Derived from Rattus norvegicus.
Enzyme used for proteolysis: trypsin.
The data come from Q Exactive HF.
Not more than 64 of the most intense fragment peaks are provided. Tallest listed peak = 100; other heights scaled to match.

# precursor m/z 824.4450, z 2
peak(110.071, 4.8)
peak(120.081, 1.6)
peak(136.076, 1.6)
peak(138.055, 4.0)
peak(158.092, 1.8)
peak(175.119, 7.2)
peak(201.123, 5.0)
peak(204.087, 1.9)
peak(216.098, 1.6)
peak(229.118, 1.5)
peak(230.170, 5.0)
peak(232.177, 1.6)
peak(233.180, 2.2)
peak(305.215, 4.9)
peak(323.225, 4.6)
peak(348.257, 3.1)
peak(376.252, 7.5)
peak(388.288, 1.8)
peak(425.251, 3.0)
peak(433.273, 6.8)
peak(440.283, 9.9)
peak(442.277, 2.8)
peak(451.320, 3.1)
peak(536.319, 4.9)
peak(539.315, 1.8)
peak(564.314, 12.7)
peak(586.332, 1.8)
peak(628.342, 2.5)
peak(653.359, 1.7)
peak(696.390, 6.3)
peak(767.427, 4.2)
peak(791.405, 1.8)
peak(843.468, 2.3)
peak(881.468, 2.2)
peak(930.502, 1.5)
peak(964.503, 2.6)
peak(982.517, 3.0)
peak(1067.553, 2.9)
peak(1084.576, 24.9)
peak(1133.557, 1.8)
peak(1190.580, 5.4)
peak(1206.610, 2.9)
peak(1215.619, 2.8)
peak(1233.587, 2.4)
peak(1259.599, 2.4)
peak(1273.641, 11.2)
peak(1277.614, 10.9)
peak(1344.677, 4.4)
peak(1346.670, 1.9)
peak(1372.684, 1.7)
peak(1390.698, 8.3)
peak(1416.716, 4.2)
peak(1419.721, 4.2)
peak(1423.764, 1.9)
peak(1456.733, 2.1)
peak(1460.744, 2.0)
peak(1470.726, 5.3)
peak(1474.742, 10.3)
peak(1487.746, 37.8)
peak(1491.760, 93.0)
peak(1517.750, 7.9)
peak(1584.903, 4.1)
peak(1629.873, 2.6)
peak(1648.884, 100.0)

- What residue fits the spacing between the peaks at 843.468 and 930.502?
  The distance between the peaks is 87.034, which fits the residue mass of serine (S), 87.032.

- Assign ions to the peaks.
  [(158.092, "y1-NH3"), (175.119, "y1"), (305.215, "tag ion"), (348.257, "a1"), (376.252, "b1"), (425.251, "y4-NH3"), (433.273, "b2"), (442.277, "y4"), (536.319, "a3"), (564.314, "b3"), (586.332, "y6"), (843.468, "y9"), (930.502, "y10"), (1067.553, "y12-NH3"), (1084.576, "y12"), (1206.610, "b11"), (1215.619, "y13")]

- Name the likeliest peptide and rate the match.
  [+304.2071]-AGMPGSSGLGSPLGR
Confidence in the match: very strong

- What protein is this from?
  Bridge-like lipid transfer protein family member 1 (Bltp1, F1LVK0), residues 4150 to 4164; number of other genes with the same peptide: 1.

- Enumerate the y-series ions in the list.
  y1, y4, y6, y9, y10, y12 and y13.

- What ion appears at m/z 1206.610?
  The peak at m/z 1206.610 is assigned to b11, which represents the first 11 residues (AGMPGSSGLGS), charge 1+.